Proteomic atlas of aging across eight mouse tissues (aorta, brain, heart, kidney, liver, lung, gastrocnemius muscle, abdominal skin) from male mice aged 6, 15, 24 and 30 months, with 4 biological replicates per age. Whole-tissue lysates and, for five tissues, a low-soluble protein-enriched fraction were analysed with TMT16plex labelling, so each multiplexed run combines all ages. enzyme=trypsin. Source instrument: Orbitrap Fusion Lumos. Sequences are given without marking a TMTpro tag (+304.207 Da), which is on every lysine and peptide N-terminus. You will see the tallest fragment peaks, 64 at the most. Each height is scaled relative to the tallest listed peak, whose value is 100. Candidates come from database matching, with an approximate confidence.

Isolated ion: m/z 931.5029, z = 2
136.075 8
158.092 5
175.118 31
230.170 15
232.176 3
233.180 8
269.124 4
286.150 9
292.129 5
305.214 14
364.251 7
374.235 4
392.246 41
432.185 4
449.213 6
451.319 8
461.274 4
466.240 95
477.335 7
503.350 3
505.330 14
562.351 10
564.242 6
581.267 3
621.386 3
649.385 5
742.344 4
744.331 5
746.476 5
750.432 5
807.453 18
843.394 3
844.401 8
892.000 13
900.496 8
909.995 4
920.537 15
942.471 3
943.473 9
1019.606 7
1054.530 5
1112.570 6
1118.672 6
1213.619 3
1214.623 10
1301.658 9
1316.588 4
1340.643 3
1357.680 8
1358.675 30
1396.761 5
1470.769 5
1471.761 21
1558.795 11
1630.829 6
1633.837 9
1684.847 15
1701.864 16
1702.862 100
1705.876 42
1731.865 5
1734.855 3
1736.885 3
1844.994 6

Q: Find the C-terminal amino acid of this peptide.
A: Arginine, i.e. R.

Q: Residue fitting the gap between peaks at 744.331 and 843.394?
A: Measured gap 99.063 versus residue mass 99.068: a match to valine (V).

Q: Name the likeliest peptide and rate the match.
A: SIGSTGIVVYDYQR
Probability: 99%
Other candidates: none

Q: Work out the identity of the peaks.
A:
175.118 y1
466.240 y3
581.267 y4
744.331 y5
843.394 y6
942.471 y7
1112.570 y9
1213.619 y10
1357.680 y12
1470.769 y13
392.246 b1
505.330 b2
562.351 b3
649.385 b4
750.432 b5
807.453 b6
920.537 b7
1019.606 b8
1118.672 b9
1396.761 b11
158.092 y1-NH3
286.150 y2-NH3
449.213 y3-NH3
564.242 y4-NH3
1340.643 y12-NH3
364.251 a1
477.335 a2
621.386 a4
292.129 YQ internal
136.075 imm Y
305.214 cleaved tag

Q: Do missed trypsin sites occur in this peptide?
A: None.

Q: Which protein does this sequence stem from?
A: Surfactant protein C (Sftpc, P21841), residues 95 to 108.

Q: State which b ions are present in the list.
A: b1, b2, b3, b4, b5, b6, b7, b8, b9 and b11.